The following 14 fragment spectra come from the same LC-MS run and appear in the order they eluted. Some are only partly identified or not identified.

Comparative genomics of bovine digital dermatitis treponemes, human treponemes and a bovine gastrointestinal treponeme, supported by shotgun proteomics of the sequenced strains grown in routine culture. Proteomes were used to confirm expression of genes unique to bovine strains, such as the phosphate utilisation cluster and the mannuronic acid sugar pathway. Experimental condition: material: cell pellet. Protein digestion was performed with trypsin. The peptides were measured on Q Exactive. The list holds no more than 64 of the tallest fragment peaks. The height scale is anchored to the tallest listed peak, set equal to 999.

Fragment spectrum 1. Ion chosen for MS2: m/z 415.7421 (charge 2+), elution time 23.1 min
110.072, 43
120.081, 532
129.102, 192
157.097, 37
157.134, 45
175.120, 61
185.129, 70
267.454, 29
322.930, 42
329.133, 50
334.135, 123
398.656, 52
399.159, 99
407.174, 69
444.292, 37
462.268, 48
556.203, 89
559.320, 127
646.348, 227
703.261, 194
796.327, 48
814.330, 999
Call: ALSVDVAR
P(correct): 0.70
Not ruled out: n/a
Annotated peaks: 646.348 y6; 559.320 y5; 185.129 b2; 175.120 y1; 157.134 a2

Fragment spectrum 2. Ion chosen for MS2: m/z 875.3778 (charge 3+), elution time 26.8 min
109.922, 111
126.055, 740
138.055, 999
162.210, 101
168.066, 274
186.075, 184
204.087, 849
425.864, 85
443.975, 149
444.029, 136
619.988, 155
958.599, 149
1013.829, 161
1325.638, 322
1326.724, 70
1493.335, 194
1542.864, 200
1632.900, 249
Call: unidentified

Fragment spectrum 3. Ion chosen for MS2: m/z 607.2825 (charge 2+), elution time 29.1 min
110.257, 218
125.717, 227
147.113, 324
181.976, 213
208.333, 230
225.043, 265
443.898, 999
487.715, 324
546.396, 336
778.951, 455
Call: no reliable match

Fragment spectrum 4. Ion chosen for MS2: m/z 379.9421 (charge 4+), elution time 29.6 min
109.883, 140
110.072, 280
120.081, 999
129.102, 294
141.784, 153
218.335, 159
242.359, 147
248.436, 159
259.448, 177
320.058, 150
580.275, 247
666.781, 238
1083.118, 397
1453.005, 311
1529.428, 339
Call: not identified

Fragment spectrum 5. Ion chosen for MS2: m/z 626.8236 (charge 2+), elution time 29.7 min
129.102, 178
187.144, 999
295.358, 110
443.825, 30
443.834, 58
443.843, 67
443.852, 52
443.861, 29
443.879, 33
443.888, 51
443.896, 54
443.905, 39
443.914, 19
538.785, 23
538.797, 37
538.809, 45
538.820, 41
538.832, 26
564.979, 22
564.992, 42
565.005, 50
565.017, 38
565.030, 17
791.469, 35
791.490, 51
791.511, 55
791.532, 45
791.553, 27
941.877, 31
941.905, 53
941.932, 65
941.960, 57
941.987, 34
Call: no reliable match

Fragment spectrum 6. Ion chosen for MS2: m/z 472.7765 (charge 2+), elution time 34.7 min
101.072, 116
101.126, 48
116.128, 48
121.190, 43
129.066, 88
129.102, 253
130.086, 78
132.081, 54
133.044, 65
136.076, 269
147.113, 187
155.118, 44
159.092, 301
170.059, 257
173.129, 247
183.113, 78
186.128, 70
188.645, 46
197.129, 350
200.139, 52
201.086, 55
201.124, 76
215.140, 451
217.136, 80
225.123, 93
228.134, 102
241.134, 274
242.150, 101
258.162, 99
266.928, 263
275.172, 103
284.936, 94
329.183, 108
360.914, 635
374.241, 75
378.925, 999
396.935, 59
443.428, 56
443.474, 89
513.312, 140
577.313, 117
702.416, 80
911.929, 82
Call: ELSLQVQK
P(correct): 0.80
Not ruled out: n/a
Annotated peaks: 215.140 a2; 129.102 y1-18; 147.113 y1; 101.072 imm. Q; 275.172 y2; 225.123 b2-18; 702.416 y6; 130.086 y1-17; 374.241 y3

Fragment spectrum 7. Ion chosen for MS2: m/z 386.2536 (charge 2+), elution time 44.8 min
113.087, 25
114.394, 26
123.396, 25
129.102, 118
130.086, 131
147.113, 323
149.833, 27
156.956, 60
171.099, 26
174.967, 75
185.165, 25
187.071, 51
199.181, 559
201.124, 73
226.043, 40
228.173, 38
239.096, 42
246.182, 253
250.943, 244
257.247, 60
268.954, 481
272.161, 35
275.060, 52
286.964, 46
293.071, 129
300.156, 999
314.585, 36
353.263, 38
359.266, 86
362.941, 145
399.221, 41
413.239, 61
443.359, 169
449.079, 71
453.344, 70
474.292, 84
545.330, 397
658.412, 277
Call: LLADLVK
P(correct): 0.98
Not ruled out: n/a
PTMs: none | Formula: C36H66N8O10 | Theoretical neutral mass: 770.4902 Da
Annotated peaks: 300.156 internal LAD; 199.181 a2; 545.330 y5; 147.113 y1; 658.412 y6; 246.182 y2; 130.086 y1-17; 129.102 y1-18; 359.266 y3; 474.292 y4; 413.239 b4; 399.221 internal ADLV; 228.173 y2-18

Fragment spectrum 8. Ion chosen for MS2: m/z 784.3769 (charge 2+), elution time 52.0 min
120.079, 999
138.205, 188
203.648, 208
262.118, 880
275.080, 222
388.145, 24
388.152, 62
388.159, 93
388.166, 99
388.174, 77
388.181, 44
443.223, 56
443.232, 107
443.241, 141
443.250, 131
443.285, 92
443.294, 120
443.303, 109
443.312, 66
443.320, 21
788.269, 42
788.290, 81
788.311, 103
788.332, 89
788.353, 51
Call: none found

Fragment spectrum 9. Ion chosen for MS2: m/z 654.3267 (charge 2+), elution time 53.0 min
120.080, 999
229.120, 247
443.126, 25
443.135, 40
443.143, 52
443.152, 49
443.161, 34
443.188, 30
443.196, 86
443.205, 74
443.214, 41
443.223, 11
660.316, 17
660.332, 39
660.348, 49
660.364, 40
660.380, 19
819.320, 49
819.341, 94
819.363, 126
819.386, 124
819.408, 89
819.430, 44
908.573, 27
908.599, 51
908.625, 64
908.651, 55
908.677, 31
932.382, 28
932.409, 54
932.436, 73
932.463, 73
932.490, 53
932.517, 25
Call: IDFLC[+57.0215]QEINR
P(correct): 0.50
Not ruled out: LDFIC[+57.0215]QEINR 0.05
Mass alone cannot separate the I and L versions.
Annotated peaks for the leading candidate: 120.080 imm. F; 229.120 b2; 819.386 y6; 932.463 y7

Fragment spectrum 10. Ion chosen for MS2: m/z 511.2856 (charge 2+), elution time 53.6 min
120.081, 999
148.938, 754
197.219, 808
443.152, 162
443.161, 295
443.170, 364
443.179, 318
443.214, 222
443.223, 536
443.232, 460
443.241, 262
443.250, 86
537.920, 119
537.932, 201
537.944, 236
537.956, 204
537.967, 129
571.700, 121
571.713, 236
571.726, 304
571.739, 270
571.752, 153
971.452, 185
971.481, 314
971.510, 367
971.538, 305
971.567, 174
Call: unassigned

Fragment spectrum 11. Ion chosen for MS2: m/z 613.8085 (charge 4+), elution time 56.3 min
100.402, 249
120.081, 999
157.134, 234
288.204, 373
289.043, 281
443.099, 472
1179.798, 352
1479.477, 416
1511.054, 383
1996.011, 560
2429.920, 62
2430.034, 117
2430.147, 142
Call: no peptide assigned

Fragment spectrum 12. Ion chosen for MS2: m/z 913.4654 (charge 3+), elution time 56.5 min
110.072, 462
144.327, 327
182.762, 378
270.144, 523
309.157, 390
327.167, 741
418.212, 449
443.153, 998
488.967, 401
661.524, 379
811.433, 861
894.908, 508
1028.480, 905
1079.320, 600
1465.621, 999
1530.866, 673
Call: none found

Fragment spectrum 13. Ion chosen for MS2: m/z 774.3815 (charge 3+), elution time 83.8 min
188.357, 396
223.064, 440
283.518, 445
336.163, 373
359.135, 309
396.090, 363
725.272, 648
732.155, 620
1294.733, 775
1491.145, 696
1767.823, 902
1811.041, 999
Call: no confident match

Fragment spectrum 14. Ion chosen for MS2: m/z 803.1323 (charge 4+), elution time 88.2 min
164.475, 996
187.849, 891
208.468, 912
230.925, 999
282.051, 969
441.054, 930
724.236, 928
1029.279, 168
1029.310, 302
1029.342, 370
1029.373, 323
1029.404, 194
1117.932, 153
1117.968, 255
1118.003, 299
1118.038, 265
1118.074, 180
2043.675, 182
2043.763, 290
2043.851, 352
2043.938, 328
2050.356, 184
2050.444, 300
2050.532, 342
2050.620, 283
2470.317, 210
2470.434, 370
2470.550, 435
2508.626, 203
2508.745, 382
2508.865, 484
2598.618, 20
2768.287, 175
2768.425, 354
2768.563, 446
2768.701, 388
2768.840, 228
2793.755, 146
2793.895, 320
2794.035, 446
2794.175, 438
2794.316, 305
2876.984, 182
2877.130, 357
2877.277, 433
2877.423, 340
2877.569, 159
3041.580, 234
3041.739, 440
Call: no confident match